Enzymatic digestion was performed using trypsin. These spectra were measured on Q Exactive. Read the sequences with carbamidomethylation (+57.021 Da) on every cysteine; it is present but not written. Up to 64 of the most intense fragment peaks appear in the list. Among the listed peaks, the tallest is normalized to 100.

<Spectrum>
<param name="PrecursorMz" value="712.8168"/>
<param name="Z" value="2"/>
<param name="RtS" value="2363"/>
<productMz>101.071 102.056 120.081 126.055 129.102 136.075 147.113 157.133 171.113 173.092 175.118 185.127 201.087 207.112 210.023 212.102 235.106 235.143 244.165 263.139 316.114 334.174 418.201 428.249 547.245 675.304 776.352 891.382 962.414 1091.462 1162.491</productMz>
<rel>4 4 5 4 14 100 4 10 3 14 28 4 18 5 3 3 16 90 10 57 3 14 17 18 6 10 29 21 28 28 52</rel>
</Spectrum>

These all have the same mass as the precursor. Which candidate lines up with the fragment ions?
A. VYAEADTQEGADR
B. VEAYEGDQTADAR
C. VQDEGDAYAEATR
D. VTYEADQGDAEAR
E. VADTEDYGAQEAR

It's A: VYAEADTQEGADR. Matched b and y ions by option: 11 for A, 3 for B, 1 for C, 1 for D and 2 for E.

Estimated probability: 0.99
What each peak is:
101.071 imm. Q
102.056 imm. E
136.075 imm. Y
173.092 internal-AE-28
175.118 y1
201.087 internal-AE
207.112 internal-YA-28
235.106 internal-YA
235.143 a2
263.139 b2
316.114 internal-EAD
334.174 b3
418.201 y4
547.245 y5
675.304 y6
776.352 y7
891.382 y8
962.414 y9
1091.462 y10
1162.491 y11